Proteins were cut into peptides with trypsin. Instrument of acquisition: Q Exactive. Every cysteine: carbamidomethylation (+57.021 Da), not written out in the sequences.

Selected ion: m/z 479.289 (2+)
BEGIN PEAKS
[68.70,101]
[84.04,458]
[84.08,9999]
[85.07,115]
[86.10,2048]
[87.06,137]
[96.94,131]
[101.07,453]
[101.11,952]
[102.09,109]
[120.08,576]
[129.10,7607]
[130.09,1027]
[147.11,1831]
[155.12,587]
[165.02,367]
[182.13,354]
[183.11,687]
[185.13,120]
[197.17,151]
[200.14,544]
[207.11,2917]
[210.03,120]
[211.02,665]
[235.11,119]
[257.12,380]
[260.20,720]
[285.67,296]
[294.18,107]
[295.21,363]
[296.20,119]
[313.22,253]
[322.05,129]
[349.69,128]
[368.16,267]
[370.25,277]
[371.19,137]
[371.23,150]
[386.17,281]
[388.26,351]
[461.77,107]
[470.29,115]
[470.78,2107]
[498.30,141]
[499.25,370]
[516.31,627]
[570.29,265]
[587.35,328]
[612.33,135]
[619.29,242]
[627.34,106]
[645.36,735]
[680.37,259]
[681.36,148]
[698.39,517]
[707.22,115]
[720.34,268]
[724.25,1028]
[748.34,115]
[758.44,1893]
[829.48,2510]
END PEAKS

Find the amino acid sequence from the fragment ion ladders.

From precursor m/z 479.289 and charge 2+, the neutral mass comes to 956.563 Da.

Beginning at water plus a proton (19.018), read the y ions from the C-terminus:
y1 147.11: +128.09 = K
y2 260.20: +113.09 = L/I
y3 388.26: +128.06 = Q
y4 516.31: +128.05 = Q
y5 645.36: +129.05 = E
y6 758.44: +113.08 = L/I
y7 829.48: +71.04 = A
Gap from the last y ion to MH+: 128.09 = K

b ladder, read from the N-terminal end, beginning with a proton (1.007):
b2 200.14: +199.13 = a gap (could be A + K, in either order)
b3 313.22: +113.08 = L/I
b? 698.39: +385.17 = unidentified residues
The last b ion falls 241.17 short of MH+ minus water, which corresponds to a gap (could be K + L/I, in either order)

Match: KALEQQIK, calculated mass 956.565 Da. The mass differences alone cannot distinguish L from I.

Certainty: 0.99
Annotation: y1 (147.11); y2 (260.20); y3 (388.26); y4 (516.31); y5 (645.36); y6 (758.44); y7 (829.48); b2 (200.14); b3 (313.22); b5²⁺ (285.67); b6 (698.39); b6²⁺ (349.69); y1-H2O (129.10); y1-NH3 (130.09); y3-H2O (370.25); y3-NH3 (371.23); y4-H2O (498.30); y5-H2O (627.34); b2-H2O (182.13); b2-NH3 (183.11); b3-H2O (295.21); b3-NH3 (296.20); b6-H2O (680.37); b6-NH3 (681.36); a1 (101.11); p-H2O²⁺ (470.29); p-NH3²⁺ (470.78); internal-EQQ-H2O (368.16); internal-LEQ (371.19); internal-EQQ (386.17); internal-LEQQ (499.25); E-H2O immonium (84.04); K-NH3 immonium (84.08); L/I immonium (86.10); Q immonium (101.07)